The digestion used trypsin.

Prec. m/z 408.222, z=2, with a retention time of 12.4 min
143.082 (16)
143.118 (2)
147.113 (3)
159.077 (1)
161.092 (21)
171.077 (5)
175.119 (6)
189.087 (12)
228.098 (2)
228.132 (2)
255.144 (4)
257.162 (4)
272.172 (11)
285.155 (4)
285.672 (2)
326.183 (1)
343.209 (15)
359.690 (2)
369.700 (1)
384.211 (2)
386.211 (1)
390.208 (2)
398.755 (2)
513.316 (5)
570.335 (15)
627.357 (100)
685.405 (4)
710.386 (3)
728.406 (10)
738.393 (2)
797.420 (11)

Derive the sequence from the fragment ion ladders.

The precursor has m/z 408.222 and charge 2+, which gives a neutral mass of 814.429 Da.

y ions: C-terminus first, starting mass water plus a proton (19.018):
y1 175.119: +156.101 = R
y2 272.172: +97.053 = P
y3 343.209: +71.037 = A
y ion 513.316: +170.107 = maybe A + V, or G + L/I; order not shown
y ion 570.335: +57.019 = G
y ion 627.357: +57.022 = G
y ion 728.406: +101.049 = T
From the last y ion to the whole peptide (MH+): 87.03 = S

Result: STGG{170.107}APR, incomplete where a mass is shown.

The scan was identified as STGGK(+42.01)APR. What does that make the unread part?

170.107: K(+42.01), 170.106 by calculation
Whole peptide: calculated 814.430 Da, measured 814.429.

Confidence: very likely
Ions assigned: 627.357 = y6, 161.092 = a2, 570.335 = y5, 343.209 = y3, 189.087 = b2, 272.172 = y2, 728.406 = y7, 175.119 = y1, 171.077 = b2-H2O, 513.316 = y4, 285.155 = GGK(+42.01) internal, 257.162 = y4 2+, 255.144 = y2-NH3, 228.098 = b3-H2O, 285.672 = y5 2+, 228.132 = GK(+42.01) internal, 143.118 = imm K(ac), 326.183 = y3-NH3, 159.077 = TG internal